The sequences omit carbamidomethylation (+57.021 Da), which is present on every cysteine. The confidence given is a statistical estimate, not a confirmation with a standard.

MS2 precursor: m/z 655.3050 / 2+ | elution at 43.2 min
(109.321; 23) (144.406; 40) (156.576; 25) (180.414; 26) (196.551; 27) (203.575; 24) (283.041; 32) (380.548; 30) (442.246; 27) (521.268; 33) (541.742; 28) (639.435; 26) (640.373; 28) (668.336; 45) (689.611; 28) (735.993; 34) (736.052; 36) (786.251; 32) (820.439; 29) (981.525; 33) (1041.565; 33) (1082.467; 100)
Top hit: INPSDDFTTGSR
Confidence: probable
Matched intensity: 28%
Backbone bonds with an ion: 3 of 11
Source protein: Phenazine biosynthesis like protein domain containing (PBLD, A0A671YQH4)
Position in protein: 91-102
Taxon: Sparus aurata
Measured neutral mass: 1308.595 Da
What each peak is:
y5: 521.268
y10++: 541.742
y6: 668.336
y10: 1082.467

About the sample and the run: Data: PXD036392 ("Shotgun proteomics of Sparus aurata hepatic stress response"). Sample organism: Sparus aurata. Experimental condition: material: liver; trial: net handling; time: 45 days. Cleaved with trypsin. Data acquired on Q Exactive.